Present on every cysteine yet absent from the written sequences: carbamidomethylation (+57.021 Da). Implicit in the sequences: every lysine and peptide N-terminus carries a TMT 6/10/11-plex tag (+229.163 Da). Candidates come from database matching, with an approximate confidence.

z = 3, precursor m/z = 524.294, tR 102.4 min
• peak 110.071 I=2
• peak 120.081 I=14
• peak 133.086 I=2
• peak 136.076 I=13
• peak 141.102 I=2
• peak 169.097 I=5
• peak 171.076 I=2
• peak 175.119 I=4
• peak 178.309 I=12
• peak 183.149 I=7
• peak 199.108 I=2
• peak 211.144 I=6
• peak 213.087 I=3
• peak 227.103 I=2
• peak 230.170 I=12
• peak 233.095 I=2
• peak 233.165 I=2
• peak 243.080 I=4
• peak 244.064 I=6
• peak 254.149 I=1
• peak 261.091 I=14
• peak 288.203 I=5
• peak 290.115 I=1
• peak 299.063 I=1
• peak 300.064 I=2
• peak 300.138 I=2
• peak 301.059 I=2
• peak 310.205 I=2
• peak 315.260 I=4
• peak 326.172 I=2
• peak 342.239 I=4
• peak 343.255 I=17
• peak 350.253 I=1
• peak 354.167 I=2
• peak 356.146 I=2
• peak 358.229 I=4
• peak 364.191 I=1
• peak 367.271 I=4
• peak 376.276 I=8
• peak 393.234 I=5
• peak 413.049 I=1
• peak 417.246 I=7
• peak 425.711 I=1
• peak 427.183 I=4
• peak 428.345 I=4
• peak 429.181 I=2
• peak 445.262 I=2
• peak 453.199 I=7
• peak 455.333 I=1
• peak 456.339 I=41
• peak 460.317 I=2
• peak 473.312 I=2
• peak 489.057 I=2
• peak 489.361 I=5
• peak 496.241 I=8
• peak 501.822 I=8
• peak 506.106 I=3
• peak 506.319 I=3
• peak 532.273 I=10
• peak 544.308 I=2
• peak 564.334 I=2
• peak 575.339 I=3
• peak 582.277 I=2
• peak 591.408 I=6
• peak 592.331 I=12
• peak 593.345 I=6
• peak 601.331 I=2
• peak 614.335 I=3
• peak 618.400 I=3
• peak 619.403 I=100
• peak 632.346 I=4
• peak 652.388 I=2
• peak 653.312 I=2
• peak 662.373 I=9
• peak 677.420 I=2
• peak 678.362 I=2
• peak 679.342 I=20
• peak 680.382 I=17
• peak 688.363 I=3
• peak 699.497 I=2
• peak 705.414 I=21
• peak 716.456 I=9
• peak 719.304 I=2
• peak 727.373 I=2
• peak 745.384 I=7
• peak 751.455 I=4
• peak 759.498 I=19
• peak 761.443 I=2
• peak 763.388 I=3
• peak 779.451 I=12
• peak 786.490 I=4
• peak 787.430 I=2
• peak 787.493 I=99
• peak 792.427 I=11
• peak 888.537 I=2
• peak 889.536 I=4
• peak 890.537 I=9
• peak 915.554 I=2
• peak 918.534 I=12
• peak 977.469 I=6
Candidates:
- YLSSVLFDELR (99%)
Elemental formula: C70[13C]4H116N15[15N]O21 | Explained intensity: 21% | Backbone bonds with an ion: 10 of 10 | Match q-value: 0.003
Interpreted peaks: imm. F (120.081), imm. Y (136.076), y1 (175.119), cleaved tag (230.170), y2 (288.203), b1 (393.234), y3 (417.246), b2 (506.319), y4 (532.273), b3-H2O (575.339), b3 (593.345), a4 (652.388), b4-H2O (662.373), y5 (679.342), b4 (680.382), a5 (751.455), b5-H2O (761.443), b5 (779.451), y6 (792.427)

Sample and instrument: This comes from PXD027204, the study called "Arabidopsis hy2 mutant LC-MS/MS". The sample was prepared from Arabidopsis thaliana. The study asks how the phytochromobilin synthase gene HY2 takes part in the salt stress response of Arabidopsis. Seedlings of wild type (Col-4) and the hy2 mutant were treated with 200 mM NaCl or water (mock) for 5 h. Proteins were compared by TMT6-labelled quantitative proteomics with peptide pre-fractionation. Recorded for this sample: strain: Col-4; material: seedlings; genotype: wild type; medium: half-strength Murashige and Skoog, 1% sucrose, agar; fraction: 5. Enzymatic digestion was performed using trypsin. Fragmentation: HCD; instrument: Orbitrap Fusion Lumos.